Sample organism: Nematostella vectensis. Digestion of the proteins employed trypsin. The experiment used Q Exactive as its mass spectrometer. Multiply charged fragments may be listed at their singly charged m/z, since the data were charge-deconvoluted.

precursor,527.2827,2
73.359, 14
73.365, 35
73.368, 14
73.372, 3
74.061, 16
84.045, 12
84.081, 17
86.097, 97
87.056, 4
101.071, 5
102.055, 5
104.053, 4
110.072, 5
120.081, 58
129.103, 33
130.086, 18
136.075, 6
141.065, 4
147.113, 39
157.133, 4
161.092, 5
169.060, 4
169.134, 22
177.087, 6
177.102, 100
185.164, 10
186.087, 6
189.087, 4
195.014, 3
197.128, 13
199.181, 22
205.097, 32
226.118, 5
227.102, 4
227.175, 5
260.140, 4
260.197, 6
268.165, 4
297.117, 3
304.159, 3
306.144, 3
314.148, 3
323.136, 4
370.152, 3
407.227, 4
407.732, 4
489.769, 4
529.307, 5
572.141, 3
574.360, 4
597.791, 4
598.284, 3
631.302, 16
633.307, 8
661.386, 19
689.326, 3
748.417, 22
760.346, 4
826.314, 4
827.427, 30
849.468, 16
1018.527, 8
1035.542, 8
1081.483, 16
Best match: GFTSSSNIIK (prob. 0.99)
PTMs: none
Elemental formula: C46H76N12O16
Share of listed intensity explained: 62%
Cleavages seen: 6 of 9
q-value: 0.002
Protein's organism: Nematostella vectensis
Order taken from the database: G1-F2, S6-I8
Annotation:
ion	m/z
y1 +K	147.113
y2 +I	260.197
y5 +SNI	574.360
y6 +S	661.386
y7 +S	748.417
y8 +T	849.468
b2 +GF	205.097
b3 +T	306.144
y1-H2O	129.103
y1-NH3	130.086
y9-H2O^2	489.769
a2	177.102
internal TS-CO	161.092
internal TS	189.087
internal II-CO	199.181
internal II	227.175
T immonium	74.061
K-NH3 immonium	84.081
L/I immonium	86.097
N immonium	87.056
F immonium	120.081